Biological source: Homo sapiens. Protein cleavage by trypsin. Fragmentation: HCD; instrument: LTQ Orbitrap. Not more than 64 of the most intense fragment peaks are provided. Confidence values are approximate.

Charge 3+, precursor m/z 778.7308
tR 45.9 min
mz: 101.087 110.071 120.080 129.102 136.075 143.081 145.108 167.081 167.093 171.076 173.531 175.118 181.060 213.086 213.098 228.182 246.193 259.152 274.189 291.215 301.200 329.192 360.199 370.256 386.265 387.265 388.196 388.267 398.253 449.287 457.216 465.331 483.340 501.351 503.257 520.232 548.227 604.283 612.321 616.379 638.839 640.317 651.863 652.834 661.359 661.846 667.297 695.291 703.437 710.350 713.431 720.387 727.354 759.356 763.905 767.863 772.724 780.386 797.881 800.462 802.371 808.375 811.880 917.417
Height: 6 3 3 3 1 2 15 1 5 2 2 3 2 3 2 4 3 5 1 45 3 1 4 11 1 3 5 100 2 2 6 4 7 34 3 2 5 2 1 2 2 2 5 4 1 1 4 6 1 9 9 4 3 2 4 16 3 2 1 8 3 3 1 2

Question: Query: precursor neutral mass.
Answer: From (m/z − 1.00728) × 3 we get 2333.171 Da.

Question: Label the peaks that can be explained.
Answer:
291.215 → y1 +K[iTRAQ4plex]
388.267 → y2 +P
501.351 → y3 +L
616.379 → y4 +D
713.431 → y5 +P
800.462 → y6 +S
651.863 → y9^2 +K[iTRAQ4plex]DD
720.387 → y10^2 +H
763.905 → y11^2 +S
259.152 → b1 +[iTRAQ4plex]-N
388.196 → b2 +E
548.227 → b3 +C[Carbamidomethyl]
695.291 → b4 +F
808.375 → b5 +L
652.834 → b8^2 +SHK[iTRAQ4plex]
710.350 → b9^2 +D
767.863 → b10^2 +D
917.417 → b13^2 +SPD
274.189 → y1-NH3
370.256 → y2-H2O
483.340 → y3-H2O
759.356 → b10-NH3^2
802.371 → b11-H2O^2
360.199 → a2
520.232 → a3
667.297 → a4
780.386 → a5
772.724 → precursor-H2O^3
213.086 → int(PD)
503.257 → int(K[iTRAQ4plex]DD)
612.321 → int(SHK[iTRAQ4plex]D)
640.317 → int(HK[iTRAQ4plex]DD)
110.071 → imm H
120.080 → imm F
145.108 → tag ion

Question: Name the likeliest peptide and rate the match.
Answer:
#1 [iTRAQ4plex]-NEC[Carbamidomethyl]FLSHK[iTRAQ4plex]DDSPDLPK[iTRAQ4plex], 99%

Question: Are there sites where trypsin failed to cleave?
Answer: 1 skipped, after K8.

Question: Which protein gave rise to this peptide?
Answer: Albumin (ALB, P02769, Bos taurus), residues 123 to 138.